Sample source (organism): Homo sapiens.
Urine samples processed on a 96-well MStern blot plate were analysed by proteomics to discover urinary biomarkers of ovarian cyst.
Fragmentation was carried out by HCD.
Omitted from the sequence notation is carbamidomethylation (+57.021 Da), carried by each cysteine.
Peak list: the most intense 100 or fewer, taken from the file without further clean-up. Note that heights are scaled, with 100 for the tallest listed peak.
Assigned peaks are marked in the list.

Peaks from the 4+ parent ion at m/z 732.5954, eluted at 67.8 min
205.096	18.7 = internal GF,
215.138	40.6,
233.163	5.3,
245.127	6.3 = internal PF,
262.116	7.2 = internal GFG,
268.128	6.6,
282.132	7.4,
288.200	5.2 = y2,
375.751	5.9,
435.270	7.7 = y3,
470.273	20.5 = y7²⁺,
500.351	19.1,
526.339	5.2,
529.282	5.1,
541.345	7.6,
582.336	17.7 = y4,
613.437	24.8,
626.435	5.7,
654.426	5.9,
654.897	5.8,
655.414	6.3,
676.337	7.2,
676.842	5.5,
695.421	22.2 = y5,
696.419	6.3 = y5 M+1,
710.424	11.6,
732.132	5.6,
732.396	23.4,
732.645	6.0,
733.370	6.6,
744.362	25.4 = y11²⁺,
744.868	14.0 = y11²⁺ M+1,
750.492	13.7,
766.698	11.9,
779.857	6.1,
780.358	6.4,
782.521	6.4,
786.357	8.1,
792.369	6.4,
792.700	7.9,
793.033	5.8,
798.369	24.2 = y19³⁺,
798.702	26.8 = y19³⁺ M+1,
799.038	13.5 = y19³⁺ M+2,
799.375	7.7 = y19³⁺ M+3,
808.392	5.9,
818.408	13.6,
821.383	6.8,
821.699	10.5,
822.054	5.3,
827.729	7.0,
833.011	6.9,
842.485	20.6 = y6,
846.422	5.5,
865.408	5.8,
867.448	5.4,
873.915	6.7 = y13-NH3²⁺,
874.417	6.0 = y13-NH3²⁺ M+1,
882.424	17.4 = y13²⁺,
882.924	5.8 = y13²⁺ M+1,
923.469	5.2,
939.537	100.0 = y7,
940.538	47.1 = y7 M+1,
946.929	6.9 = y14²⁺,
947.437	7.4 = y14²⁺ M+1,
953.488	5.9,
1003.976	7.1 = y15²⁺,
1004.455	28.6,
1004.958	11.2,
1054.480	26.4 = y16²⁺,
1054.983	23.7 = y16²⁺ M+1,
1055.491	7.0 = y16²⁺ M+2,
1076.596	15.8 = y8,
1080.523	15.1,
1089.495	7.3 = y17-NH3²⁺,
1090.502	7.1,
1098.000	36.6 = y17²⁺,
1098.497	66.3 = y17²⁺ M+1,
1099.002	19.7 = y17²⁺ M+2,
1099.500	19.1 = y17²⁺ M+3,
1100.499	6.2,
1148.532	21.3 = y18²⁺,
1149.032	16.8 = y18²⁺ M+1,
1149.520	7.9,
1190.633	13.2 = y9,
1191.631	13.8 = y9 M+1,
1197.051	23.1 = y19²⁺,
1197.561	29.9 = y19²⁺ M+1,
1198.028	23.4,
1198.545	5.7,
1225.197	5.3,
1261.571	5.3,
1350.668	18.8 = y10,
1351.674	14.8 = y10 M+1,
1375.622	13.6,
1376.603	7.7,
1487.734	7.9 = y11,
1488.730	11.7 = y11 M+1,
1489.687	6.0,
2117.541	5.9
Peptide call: VGFGSSPTSTNEEFHCNHPFLFFIR
Match probability: 0.99
Elemental formula: C134H187N35O38S; Error: +1.0 ppm; Cleavages seen: 17 of 24; Source protein: Serpin B3 (SERPINB3, P29508); Precursor neutral mass: 2926.352 Da; Stretches of unproven order: V1-S6, E13-F14, I24-R25